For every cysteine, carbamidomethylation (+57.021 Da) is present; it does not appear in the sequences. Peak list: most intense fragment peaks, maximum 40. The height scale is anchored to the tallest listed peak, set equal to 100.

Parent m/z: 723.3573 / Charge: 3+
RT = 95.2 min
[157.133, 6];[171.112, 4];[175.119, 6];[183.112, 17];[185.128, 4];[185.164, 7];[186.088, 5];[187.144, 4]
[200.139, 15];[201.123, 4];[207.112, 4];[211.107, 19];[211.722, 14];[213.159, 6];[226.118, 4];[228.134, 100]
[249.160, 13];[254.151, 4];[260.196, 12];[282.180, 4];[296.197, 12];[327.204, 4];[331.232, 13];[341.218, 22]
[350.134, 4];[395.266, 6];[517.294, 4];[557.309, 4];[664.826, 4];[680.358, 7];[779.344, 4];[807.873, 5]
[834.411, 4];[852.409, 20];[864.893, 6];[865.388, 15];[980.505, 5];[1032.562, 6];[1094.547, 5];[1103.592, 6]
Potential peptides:
1. LNLVNGGGDAYNKGDYADALK (0.99)
Calculated mass: 2167.0546 Da | Precursor error: -2.1 ppm | Explained intensity: 65% | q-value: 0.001 | Measured neutral mass: 2167.050 Da | Order not fixed by the main ion series: L1-N2, G6-D9, A10-Y11, G14-D15, A17-D18, L20-K21
Fragment annotation:
* 260.196 = y2
* 331.232 = y3
* 517.294 = y5
* 680.358 = y6
* 852.409 = y8
* 980.505 = y9
* 1094.547 = y10
* 664.826 = y12++
* 807.873 = y16++
* 864.893 = y17++
* 228.134 = b2
* 341.218 = b3
* 211.107 = b2-NH3
* 200.139 = a2
* 157.133 = int AL-CO
* 185.128 = int AL
* 185.164 = int LV-CO
* 213.159 = int LV
* 327.204 = int NLV
* 350.134 = int DAY

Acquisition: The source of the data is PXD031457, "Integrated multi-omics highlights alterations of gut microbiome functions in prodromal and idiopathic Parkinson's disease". Recorded for this sample: organism: human gut metagenome; material: feces; clinical group: idiopathic REM sleep behaviour disorder. Proteolytic enzyme: trypsin. Instrument: Q Exactive HF.